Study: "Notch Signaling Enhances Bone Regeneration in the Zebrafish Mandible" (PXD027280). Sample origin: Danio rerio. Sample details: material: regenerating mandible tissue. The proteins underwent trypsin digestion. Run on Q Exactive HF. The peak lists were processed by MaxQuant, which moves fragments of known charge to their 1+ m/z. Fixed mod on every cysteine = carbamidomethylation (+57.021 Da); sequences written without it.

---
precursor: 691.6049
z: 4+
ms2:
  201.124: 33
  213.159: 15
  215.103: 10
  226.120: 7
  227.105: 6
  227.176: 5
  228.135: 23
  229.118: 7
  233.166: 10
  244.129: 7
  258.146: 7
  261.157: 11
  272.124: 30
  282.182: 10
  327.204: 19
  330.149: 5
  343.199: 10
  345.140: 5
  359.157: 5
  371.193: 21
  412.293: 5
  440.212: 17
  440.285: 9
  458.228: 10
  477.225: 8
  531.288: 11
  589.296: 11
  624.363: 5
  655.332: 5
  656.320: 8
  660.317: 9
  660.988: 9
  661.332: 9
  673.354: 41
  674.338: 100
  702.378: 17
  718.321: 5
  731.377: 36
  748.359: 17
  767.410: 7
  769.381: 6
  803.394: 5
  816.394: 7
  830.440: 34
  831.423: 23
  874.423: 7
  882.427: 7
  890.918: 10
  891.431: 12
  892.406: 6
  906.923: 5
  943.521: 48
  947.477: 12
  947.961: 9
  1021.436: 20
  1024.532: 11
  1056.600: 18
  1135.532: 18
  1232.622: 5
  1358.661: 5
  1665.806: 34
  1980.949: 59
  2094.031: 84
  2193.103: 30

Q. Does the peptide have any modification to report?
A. None.

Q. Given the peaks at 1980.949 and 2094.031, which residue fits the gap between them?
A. The gap comes to 113.082. The residue that fits is leucine or isoleucine (L/I), residue mass 113.084.

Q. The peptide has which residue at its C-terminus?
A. Lysine (K)

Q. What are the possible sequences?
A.
* ISVGDVVLSIDGIHTEGMTHLEAQNK, 99%

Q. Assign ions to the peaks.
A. b2 201.12, y2-NH3 244.13, y2 261.16, internal-VGD 272.12, b3-H2O 282.18, internal-SVGD 359.16, internal-VGDV 371.19, y5 589.30, y18^3 660.99, y6 702.38, y13^2 748.36, y16^2 890.92, y23^2 1232.62, y15 1665.81, y18 1980.95, y19 2094.03, y20 2193.10

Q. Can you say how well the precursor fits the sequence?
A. Error in ppm: -0.1 (calculated m/z 691.6050).

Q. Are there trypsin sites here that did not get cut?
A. None present.